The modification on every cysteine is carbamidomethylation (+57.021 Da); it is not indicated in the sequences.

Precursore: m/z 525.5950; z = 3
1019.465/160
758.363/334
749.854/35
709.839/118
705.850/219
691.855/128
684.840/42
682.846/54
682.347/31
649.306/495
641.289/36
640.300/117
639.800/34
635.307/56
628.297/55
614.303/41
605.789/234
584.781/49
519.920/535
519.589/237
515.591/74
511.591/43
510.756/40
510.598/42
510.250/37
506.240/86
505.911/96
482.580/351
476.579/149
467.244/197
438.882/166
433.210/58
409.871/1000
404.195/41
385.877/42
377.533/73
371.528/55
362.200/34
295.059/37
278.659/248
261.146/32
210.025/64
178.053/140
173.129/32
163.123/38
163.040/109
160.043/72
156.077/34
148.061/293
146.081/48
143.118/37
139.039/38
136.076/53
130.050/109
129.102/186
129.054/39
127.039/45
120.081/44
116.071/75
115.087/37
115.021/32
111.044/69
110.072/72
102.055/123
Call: RGWRPSSREDSLE (prob. 90%)
Molecular formula: C65H103N23O23
Calculated mass: 1573.7597 Da
Mass error: +2.2 ppm
Explained intensity: 37%
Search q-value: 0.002
From protein: Chromogranin-A (CHGA, P10645)
Location: 392-404
Species: Homo sapiens
Order taken from the database: G2-R4, P5-D10
Marked peaks:
  148.06 y1
  261.15 y2
  1019.47 y9
  709.84 y12++
  278.66 b4++
  614.30 b10++
  130.05 y1-H2O
  605.79 b10-NH3++
  649.31 b11-NH3++
  705.85 b12-NH3++
  519.59 precursor-H2O+++
  519.92 precursor-NH3+++
  102.06 Imm-E

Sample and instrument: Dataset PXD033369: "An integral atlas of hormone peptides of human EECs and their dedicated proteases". The sample was taken from Homo sapiens. Conditions of this sample: genotype: CPE knockout. No protease was added before measurement. Measurements were performed with Orbitrap Exploris 480 as the instrument.